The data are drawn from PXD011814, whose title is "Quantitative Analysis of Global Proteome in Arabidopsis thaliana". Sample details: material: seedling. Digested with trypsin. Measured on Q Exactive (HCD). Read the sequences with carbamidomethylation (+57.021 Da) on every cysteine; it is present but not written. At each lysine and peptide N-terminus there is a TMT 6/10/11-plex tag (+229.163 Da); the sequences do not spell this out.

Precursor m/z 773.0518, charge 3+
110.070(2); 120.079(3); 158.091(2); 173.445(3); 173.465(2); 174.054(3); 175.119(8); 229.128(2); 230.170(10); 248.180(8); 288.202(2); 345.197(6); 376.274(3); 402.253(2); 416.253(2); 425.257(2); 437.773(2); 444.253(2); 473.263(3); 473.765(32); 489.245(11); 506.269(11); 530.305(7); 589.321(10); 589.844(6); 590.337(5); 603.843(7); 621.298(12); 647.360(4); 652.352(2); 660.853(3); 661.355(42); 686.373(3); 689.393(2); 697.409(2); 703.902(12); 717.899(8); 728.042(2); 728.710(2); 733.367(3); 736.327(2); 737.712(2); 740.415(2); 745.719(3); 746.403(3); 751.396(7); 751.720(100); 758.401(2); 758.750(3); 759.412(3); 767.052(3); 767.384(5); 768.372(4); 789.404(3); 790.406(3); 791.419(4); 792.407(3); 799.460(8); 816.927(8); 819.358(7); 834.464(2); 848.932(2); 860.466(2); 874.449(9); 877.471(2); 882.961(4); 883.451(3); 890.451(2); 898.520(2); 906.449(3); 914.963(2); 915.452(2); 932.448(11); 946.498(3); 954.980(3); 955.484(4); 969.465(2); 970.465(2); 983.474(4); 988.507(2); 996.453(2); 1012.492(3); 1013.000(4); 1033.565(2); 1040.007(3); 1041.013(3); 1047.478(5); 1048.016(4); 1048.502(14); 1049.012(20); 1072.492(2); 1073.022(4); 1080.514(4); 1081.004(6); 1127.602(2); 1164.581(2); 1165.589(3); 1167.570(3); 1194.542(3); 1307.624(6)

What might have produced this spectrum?
DEKDLFDIM[Oxidation]DDW[Dioxidation]LR (90%)

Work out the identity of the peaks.
ion	m/z
F immonium	120.079
y1-NH3+	158.091
y1+	175.119
cleaved tag	230.170
y2+	288.202
b1+	345.197
b3++	416.253
b4++	473.765
y3-NH3+	489.245
y3+	506.269
b5++	530.305
b6++	603.843
y4+	621.298
b7-H2O++	652.352
b7++	661.355
b8++	717.899
y5+	736.327
parent-CH4SO+++	751.720
parent-H2O+++	767.052
parent-NH3+++	767.384
b9++	791.419
y6-CH4SO+	819.358
b10++	848.932
b11++	906.449
y7-CH4SO+	932.448
y7+	996.453
y8-CH4SO+	1047.478
y9-CH4SO+	1194.542
y10-CH4SO+	1307.624

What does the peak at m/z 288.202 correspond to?
The identity of the m/z 288.202 peak is y2+: the last 2 residues (LR), charge 1+.

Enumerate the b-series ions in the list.
b1, b3, b4, b5, b6, b7, b8, b9, b10 and b11.

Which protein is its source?
Photosystem II D2 protein (psbD, P56761), residues 11 to 24.